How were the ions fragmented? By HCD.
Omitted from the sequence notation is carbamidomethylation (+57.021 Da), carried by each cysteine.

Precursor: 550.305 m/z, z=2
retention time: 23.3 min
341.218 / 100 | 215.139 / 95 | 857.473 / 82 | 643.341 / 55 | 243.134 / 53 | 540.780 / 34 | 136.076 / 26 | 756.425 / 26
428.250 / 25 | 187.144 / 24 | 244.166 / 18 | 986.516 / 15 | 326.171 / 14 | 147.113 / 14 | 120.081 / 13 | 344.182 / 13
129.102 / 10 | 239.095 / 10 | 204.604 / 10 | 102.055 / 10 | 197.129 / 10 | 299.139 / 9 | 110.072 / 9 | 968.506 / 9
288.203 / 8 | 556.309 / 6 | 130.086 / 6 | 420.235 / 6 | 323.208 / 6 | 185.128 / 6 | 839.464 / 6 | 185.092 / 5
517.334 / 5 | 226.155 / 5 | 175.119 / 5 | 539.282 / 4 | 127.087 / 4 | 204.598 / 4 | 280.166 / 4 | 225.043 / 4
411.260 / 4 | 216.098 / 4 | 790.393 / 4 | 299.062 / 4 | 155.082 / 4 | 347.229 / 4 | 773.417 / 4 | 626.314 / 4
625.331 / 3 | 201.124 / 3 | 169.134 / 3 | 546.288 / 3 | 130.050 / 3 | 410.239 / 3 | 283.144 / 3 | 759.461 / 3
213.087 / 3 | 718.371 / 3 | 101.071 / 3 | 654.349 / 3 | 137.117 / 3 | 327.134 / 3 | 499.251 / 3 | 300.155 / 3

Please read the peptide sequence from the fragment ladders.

The uncharged mass of the precursor at m/z 550.305 (2+) is 1098.595 Da.

y ions in order from the C-terminus, measured from water plus a proton (19.018):
y1 147.113: +128.095 = K
y2 244.166: +97.053 = P
y3 341.218: +97.052 = P
y4 428.250: +87.032 = S
y5 556.309: +128.059 = Q
y6 643.341: +87.032 = S
y7 756.425: +113.084 = L/I
y8 857.473: +101.048 = T
y9 986.516: +129.043 = E
What remains between the final y ion and the whole peptide (MH+)? 113.09 = L/I

b-ion series, N-terminus onward, starting at 1.007 (a proton):
b2 243.134: +242.127 = possibly E + L/I, or K + N (order not shown)
b3 344.182: +101.048 = T

The match is the peptide LETLSQSPPK. Its calculated mass is 1098.592 Da. Caveat: nothing in these steps tells L from I.

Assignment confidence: high
Labelled peaks: 101.071 = Imm-Q, 102.055 = Imm-E, 129.102 = y1-H2O, 130.086 = y1-NH3, 147.113 = y1, 185.092 = internal SP, 201.124 = internal LS, 215.139 = a2, 216.098 = internal SQ, 226.155 = y2-H2O, 243.134 = b2, 244.166 = y2, 323.208 = y3-H2O, 326.171 = b3-H2O, 341.218 = y3, 344.182 = b3, 410.239 = y4-H2O, 420.235 = y8-H2O²⁺, 428.250 = y4, 539.282 = y5-NH3, 556.309 = y5, 625.331 = y6-H2O, 626.314 = y6-NH3, 643.341 = y6, 654.349 = b6-H2O, 756.425 = y7, 839.464 = y8-H2O, 857.473 = y8, 968.506 = y9-H2O, 986.516 = y9